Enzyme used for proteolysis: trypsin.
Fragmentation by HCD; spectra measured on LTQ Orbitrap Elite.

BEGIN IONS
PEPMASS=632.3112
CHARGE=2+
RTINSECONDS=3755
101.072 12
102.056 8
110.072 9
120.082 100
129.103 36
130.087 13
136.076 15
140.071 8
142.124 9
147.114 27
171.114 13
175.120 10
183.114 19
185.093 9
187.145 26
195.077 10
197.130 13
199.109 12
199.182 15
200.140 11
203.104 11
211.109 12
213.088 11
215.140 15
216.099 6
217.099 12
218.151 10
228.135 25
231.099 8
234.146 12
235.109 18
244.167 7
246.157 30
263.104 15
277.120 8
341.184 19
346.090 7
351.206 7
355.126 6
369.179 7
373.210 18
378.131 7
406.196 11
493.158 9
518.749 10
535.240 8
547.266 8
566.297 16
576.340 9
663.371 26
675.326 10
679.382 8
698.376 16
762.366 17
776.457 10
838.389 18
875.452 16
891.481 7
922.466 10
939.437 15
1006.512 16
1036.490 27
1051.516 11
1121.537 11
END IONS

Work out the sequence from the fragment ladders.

Taking the precursor at m/z 632.3112 with its charge of 2+, we get a neutral mass of 1262.608 Da.

With water plus a proton (19.018) as the starting point, the y ladder from the C-terminus reads:
y1 175.120: +156.102 = R
y2 246.157: +71.037 = A
y4 547.266: +301.109 = tentatively D + W, order unknown
y5 675.326: +128.060 = Q
y6 838.389: +163.063 = Y
y7 939.437: +101.048 = T
y8 1036.490: +97.053 = P
Last y ion to whole peptide (MH+): 227.13 = tentatively A + R, or L/I + N, or Q + V, order unknown

Result: {227.13}PTYQ{301.109}AR, incomplete where a mass is shown.

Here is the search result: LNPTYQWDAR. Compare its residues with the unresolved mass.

227.13 = LN (calculated 227.127)
301.109 = WD (calculated 301.106)
Calculated mass 1262.604 Da; observed 1262.608 Da.

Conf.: 99%
Marked peaks: {"y2": 246.157, "y8": 1036.490, "b2": 228.135, "y6": 838.389, "y7": 939.437, "immonium Y": 136.076, "immonium Q": 101.072, "b2-NH3": 211.109, "a2": 200.140, "y1": 175.120, "y8++": 518.749, "y5": 675.326, "y4": 547.266}
Probably co-isolated: ETGVINLEGDSK, charge 2, m/z 631.32; its peaks: y1 147.114, b2 231.099, y2 234.146, y4 406.196, y5 535.240, y7 762.366, y8 875.452